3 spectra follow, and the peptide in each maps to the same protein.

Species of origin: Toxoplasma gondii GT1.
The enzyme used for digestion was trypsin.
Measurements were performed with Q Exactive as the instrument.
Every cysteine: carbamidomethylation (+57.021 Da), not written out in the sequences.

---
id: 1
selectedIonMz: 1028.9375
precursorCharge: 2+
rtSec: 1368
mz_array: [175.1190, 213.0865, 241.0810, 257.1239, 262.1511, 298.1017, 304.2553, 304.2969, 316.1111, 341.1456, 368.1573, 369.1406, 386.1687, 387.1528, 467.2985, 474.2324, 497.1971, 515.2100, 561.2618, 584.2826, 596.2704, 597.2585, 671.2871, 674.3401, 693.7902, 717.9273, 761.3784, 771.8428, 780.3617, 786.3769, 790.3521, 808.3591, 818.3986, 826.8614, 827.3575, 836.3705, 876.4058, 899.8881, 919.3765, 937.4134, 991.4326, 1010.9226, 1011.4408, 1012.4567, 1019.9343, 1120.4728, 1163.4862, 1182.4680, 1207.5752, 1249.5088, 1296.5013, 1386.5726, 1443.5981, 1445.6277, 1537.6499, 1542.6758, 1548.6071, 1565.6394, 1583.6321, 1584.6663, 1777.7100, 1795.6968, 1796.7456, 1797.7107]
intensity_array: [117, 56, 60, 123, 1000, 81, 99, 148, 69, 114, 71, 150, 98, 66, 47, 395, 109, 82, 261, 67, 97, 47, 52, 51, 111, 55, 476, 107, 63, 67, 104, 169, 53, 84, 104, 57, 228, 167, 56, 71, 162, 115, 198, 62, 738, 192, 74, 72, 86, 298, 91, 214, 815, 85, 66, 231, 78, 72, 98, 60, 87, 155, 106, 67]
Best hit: EEGAQVGHEEDDSLSPDSR
Chance of being right: 0.99
Could also be: nothing close
Fragment ions:
y1 175.1190
int PD 213.0865
b2-H2O 241.0810
int GAQ 257.1239
y2 262.1511
b3-H2O 298.1017
b3 316.1111
b4-H2O 369.1406
int EGAQ 386.1687
b4 387.1528
y4 474.2324
b5-H2O 497.1971
b5 515.2100
y5 561.2618
b6-H2O 596.2704
b6-NH3 597.2585
b7 671.2871
y6 674.3401
y12^2 693.7902
y7 761.3784
y14^2 771.8428
a8 780.3617
b8-H2O 790.3521
b8 808.3591
y15-H2O^2 826.8614
y15-NH3^2 827.3575
y8 876.4058
y17^2 899.8881
b9-H2O 919.3765
b9 937.4134
y9 991.4326
precursor-H2O^2 1019.9343
y10 1120.4728
y11 1249.5088
b12 1296.5013
y12 1386.5726
y13 1443.5981
y14 1542.6758
b15-H2O 1565.6394
b15 1583.6321
b17-H2O 1777.7100
b17 1795.6968

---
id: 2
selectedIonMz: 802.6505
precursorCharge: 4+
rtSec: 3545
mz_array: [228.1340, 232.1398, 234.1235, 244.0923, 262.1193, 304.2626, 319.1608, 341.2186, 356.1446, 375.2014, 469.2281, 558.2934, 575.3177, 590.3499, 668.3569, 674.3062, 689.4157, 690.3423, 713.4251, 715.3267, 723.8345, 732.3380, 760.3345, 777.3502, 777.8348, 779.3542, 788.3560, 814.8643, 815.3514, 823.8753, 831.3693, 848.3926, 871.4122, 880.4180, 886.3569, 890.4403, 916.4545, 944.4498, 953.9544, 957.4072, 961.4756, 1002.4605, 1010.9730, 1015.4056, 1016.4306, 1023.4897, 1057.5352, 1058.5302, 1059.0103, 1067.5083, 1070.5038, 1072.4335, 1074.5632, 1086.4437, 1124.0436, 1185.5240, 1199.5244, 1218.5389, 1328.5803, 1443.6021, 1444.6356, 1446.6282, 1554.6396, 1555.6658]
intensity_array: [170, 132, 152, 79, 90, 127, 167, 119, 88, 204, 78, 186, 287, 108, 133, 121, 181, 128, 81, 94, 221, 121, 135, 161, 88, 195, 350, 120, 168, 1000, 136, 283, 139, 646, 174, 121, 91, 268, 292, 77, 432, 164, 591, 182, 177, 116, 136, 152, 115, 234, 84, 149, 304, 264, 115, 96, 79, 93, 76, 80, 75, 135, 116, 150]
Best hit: LAWENYALLINFLAEVECRPDDQKDGK
Chance of being right: 0.99
Could also be: nothing close
Fragment ions:
int IN 228.1340
int NF-CO 234.1235
int EN 244.0923
int NF 262.1193
y3 319.1608
int LIN 341.2186
int INF 375.2014
y5-NH3 558.2934
y5 575.3177
y11^2 674.3062
y6 690.3423
y12-NH3^2 715.3267
y12^2 723.8345
b6-NH3 760.3345
b6 777.3502
y13-H2O^2 779.3542
y13^2 788.3560
y14-H2O^2 814.8643
y14-NH3^2 815.3514
y14^2 823.8753
b7-NH3 831.3693
b7 848.3926
y15-H2O^2 871.4122
y15^2 880.4180
b8-NH3 944.4498
y16^2 953.9544
b8 961.4756
y17-NH3^2 1002.4605
y17^2 1010.9730
b9-NH3 1057.5352
y9 1058.5302
y18-NH3^2 1059.0103
y18^2 1067.5083
b9 1074.5632
y19^2 1124.0436
y10 1218.5389

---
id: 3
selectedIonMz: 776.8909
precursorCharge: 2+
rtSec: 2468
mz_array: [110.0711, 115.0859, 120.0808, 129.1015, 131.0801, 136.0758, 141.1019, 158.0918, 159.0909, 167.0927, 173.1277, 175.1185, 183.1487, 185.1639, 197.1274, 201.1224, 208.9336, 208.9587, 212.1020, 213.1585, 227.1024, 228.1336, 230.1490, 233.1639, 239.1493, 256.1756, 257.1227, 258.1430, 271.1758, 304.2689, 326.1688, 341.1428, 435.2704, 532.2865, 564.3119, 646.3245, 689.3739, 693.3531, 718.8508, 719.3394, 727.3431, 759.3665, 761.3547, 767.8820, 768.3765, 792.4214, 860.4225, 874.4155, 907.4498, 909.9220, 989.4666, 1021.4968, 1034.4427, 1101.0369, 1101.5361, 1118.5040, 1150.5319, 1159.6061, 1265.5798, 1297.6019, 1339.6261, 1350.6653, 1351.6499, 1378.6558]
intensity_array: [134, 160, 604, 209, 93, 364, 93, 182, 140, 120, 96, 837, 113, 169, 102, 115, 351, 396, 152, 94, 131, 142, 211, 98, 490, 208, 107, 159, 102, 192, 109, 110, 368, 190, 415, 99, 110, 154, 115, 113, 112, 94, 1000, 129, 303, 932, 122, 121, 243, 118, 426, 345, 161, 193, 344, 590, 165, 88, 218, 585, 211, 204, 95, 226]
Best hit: VRFENDVEEFLR
Chance of being right: 0.99
Could also be: nothing close
Fragment ions:
immonium F 120.0808
y1-NH3 158.0918
y1 175.1185
b2-NH3 239.1493
b2 256.1756
y2-NH3 271.1758
y3 435.2704
b4 532.2865
y4 564.3119
b5 646.3245
y5 693.3531
b6 761.3547
precursor-H2O^2 767.8820
precursor-NH3^2 768.3765
y6 792.4214
b7 860.4225
y7 907.4498
b8 989.4666
y8 1021.4968
b9 1118.5040
y9 1150.5319
b10 1265.5798
y10 1297.6019
a11 1350.6653
b11 1378.6558

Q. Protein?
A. Eukaryotic translation initiation factor 3 subunit L (TGGT1_273460, A0A125YVE2).

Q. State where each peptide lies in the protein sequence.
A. EEGAQVGHEEDDSLSPDSR (19-37), VRFENDVEEFLR (68-79), LAWENYALLINFLAEVECRPDDQKDGK (161-187).

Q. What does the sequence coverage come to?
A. Out of 639 residues, 58; that is 9%.